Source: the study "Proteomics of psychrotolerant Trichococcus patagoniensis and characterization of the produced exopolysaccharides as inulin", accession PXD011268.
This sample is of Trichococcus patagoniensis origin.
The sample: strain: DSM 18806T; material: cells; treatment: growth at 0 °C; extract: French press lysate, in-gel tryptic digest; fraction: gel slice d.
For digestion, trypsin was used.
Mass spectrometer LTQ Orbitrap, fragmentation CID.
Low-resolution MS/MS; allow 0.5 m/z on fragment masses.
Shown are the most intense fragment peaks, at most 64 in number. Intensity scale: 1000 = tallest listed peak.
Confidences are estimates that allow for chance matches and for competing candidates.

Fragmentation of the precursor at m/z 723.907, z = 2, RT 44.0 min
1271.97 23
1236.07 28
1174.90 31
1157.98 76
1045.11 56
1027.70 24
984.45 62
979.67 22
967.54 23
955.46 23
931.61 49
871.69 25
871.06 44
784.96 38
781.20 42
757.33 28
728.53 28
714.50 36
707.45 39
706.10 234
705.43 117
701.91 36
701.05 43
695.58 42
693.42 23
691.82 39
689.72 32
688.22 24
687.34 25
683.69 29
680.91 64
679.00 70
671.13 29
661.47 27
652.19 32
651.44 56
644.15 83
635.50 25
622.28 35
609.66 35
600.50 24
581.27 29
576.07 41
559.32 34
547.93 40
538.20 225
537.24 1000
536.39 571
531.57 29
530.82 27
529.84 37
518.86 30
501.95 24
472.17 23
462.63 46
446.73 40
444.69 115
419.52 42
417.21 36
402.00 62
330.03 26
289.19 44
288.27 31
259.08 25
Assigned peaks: 402.00 -> y3, 576.07 -> b5, 644.15 -> y5, 757.33 -> y6, 984.45 -> y8
Possible peptides:
- EYAVINLEILNR (good, 90%)
PTMs: none
Elemental formula: C65H107N17O20
Monoisotopic mass: 1445.7878 Da
Explained intensity: 6%
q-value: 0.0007